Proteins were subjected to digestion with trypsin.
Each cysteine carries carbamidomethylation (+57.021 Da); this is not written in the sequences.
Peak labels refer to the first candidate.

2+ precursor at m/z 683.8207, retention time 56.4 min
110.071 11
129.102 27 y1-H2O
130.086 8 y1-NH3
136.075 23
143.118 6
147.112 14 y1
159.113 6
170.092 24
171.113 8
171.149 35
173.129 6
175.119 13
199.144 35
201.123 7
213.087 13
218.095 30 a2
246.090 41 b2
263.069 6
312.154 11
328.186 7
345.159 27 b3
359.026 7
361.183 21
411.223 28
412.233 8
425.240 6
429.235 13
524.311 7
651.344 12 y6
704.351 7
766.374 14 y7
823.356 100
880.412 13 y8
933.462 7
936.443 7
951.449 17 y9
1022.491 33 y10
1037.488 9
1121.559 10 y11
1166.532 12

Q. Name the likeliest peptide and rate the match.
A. NMVAANDGNFSVK [90%]

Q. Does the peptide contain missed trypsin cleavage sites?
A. It has none.

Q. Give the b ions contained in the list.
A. b2 and b3.

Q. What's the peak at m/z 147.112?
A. m/z 147.112, ion y1, the last residue (K), charge 1+.